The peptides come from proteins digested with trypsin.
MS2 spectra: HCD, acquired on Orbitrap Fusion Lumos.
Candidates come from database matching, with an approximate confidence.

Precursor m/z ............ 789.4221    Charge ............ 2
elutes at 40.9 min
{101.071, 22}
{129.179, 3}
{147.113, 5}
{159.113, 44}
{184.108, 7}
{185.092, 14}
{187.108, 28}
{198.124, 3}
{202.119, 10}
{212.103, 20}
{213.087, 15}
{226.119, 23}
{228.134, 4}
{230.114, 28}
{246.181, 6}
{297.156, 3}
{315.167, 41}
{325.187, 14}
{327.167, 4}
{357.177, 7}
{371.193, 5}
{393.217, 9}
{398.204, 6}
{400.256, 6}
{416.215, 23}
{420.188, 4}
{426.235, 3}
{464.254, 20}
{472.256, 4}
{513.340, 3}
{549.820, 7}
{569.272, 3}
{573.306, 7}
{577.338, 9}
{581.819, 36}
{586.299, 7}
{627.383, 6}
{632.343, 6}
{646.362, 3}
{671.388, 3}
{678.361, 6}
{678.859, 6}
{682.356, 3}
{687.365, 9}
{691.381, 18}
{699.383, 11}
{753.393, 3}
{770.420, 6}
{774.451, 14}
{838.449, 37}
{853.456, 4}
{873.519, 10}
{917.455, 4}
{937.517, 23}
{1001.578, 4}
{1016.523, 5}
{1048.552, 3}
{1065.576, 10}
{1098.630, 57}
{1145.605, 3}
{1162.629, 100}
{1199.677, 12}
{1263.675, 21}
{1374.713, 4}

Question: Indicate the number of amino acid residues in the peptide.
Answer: 14 residues.

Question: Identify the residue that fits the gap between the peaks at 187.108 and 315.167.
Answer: Observed difference: 128.059. Matching residue: glutamine (Q). Residue mass: 128.059.

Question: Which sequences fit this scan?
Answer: SVQTPQVFNIAM(ox)VK
Estimated confidence: firm, 99%
Alternatives: none close

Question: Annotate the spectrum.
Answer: immonium Q (101.071), y1 (147.113), a2 (159.113), b2 (187.108), int. PQ-CO (198.124), int. QT-CO (202.119), int. QT-H2O (212.103), int. PQ (226.119), int. VQ (228.134), int. QT (230.114), y2 (246.181), b3-H2O (297.156), b3 (315.167), int. PQV (325.187), int. QTP (327.167), y3 (393.217), b4-H2O (398.204), y4-CH4SO (400.256), b4 (416.215), int. VQTP (426.235), y4 (464.254), int. PQVF (472.256), y5-CH4SO (513.340), y10-CH4SO^2+ (549.820), y10-NH3^2+ (573.306), y5 (577.338), y10^2+ (581.819), int. PQVFN (586.299), y6-CH4SO (627.383), y11^2+ (632.343), y12-H2O^2+ (687.365), y6 (691.381), int. PQVFNI (699.383), y7-CH4SO (774.451), y7 (838.449), y8-CH4SO (873.519), y8 (937.517), y9-CH4SO (1001.578), y9-NH3 (1048.552), y9 (1065.576), y10-CH4SO (1098.630), y10-NH3 (1145.605), y10 (1162.629), y11-CH4SO (1199.677), y11 (1263.675), y12-NH3 (1374.713)

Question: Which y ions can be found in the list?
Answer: y1, y2, y3, y4, y5, y6, y7, y8, y9, y10 and y11.

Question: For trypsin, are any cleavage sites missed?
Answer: There are none.